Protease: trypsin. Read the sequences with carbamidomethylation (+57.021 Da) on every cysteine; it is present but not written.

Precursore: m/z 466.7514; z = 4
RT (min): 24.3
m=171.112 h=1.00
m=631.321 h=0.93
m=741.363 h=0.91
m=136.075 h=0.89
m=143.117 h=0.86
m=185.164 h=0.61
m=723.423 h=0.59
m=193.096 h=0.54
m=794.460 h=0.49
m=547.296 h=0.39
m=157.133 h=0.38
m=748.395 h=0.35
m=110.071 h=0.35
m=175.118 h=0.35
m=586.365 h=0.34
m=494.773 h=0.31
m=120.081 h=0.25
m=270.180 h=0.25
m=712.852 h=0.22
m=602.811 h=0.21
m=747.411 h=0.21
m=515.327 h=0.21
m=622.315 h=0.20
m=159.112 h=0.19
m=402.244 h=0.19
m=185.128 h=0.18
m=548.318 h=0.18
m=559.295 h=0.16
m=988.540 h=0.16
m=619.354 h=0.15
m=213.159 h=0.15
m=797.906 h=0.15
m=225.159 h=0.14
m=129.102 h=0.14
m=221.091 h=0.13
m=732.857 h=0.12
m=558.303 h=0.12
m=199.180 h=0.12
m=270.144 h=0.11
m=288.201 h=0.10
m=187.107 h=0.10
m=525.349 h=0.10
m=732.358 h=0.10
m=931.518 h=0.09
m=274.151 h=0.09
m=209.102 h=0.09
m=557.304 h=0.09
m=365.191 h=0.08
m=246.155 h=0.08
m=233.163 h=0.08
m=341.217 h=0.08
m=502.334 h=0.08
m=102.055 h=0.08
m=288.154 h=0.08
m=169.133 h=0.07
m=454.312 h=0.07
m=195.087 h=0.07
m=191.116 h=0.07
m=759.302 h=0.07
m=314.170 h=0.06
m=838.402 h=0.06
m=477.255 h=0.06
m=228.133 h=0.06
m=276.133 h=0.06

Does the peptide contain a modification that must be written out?
The answer is yes: deamidation on Q9.

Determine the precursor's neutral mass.
1862.976 Da, where the mass equals 4 times (m/z − 1.00728).

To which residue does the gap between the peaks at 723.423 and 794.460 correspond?
A difference of 71.037 is observed; it matches alanine (A), residue mass 71.037.

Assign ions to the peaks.
175.118: y1
288.201: y2
402.244: y3
515.327: y4
586.365: y5
723.423: y6
794.460: y7
931.518: y8
988.540: y9
494.773: y9^2
559.295: y10^2
602.811: y11^2
631.321: y12^2
712.852: y13^2
741.363: y14^2
797.906: y15^2
171.112: b2
270.180: b3
622.315: y12-H2O^2
732.358: y14-H2O^2
143.117: a2
157.133: AL-CO internal
185.128: AL internal
185.164: VI-CO internal
193.096: GY-CO internal
195.087: GH internal
209.102: HA internal
213.159: VI internal
221.091: GY internal
228.133: LN internal
341.217: LNL internal
110.071: imm. H
136.075: imm. Y
732.857: y14-H2O^2 iso1

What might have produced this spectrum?
VAVIGYGSQ(+0.98)GHAHALNLR
Estimated confidence: 99%

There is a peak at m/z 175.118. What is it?
m/z 175.118 is identified as y1, representing the last residue (R), charge 1+.

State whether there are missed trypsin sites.
It has none.

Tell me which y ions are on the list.
y1, y2, y3, y4, y5, y6, y7, y8, y9, y10, y11, y12, y13, y14 and y15.